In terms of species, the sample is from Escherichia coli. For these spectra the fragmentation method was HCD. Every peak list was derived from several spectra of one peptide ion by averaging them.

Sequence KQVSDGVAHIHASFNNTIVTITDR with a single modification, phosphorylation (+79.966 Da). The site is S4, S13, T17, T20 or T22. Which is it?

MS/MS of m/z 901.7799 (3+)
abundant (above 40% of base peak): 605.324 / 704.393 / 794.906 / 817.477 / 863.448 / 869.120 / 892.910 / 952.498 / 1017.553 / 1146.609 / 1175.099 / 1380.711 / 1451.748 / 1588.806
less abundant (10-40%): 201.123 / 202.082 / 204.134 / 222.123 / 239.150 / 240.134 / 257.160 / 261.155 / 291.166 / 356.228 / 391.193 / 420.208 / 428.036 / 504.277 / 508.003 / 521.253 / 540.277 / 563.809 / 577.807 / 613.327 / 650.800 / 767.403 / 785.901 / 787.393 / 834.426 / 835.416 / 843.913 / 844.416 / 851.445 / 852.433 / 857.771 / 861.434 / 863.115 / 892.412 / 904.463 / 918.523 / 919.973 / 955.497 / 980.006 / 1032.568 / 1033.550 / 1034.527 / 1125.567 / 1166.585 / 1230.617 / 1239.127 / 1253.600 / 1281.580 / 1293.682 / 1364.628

The ion evidence from y14^2+ at 794.906, y12 at 1380.711 and y13 at 1451.748 matches a modified S4 and not a modification on S13. Localization to S4 is in line with y14^2+ at 794.906, y12 at 1380.711 and y13 at 1451.748; localization to T17 is not. When tested against y6 at 704.393, y12 at 1380.711 and y13 at 1451.748, the placement at S4 holds and the placement at T20 does not. Answer: S4 (KQVS[Phospho]DGVAHIHASFNNTIVTITDR).

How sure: near certain, 99%
Identified fragments: 391.193 is y3 +TDR; 504.277 is y4 +I; 605.324 is y5 +T; 704.393 is y6 +V; 817.477 is y7 +I; 918.523 is y8 +T; 1032.568 is y9 +N; 1146.609 is y10 +N; 1293.682 is y11 +F; 1380.711 is y12 +S; 1451.748 is y13 +A; 1588.806 is y14 +H; 794.906 is y14^2+; 851.445 is y15^2+ +I; 919.973 is y16^2+ +H; 955.497 is y17^2+ +A; 1033.550 is y19^2+ +GV; 257.160 is b2 +KQ; 356.228 is b3 +V; 785.901 is y14-18^2+; 1125.567 is y21-98^2+; 1175.099 is y22-98^2+; 1239.127 is y23-98^2+; 239.150 is b2-18; 240.134 is b2-17; 540.277 is b5-98; 767.403 is b8-98; 904.463 is b9-98; 1017.553 is b10-98; 577.807 is b11-98^2+; 613.327 is b12-98^2+; 787.393 is b15-98^2+; 844.416 is b16-98^2+; 869.120 is parent-98^3+; 201.123 is int. VT